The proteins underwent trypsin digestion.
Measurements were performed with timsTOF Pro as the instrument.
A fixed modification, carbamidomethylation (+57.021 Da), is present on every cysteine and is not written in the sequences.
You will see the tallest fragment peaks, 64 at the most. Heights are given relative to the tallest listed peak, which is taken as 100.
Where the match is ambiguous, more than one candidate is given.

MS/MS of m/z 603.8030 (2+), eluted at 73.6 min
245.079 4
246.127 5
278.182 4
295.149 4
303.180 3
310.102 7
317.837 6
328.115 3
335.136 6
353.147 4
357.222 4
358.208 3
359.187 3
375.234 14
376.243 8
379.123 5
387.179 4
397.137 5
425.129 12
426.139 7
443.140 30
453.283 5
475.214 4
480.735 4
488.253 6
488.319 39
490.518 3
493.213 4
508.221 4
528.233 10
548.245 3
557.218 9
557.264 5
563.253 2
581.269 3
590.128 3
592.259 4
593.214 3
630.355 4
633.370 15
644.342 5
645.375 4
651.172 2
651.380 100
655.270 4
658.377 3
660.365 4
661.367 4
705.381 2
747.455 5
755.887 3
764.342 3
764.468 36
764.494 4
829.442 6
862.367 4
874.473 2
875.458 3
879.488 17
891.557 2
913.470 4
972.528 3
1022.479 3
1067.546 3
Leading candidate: [-17.0265]-QSEDLYLLSR (near certain)
Modified residues: cyclisation to pyroglutamate on the N-terminus
Formula: C53H83N13O19
Mass error: -1.1 ppm
Intensity explained: 57%
Backbone bonds with an ion: 5 of 9
Protein match: Apolipoprotein M (A0A8D0AUR3)
Protein positions: 138-147
Interpreted peaks:
* 245.079 = int. ED
* 310.102 = b_3-H2O+
* 328.115 = b_3+
* 357.222 = y_3-H2O+
* 358.208 = y_3-NH3+
* 375.234 = y_3+
* 425.129 = b_4-H2O+
* 443.140 = b_4+
* 488.319 = y_4+
* 633.370 = y_5-H2O+
* 651.380 = y_5+
* 764.468 = y_6+
* 879.488 = y_7+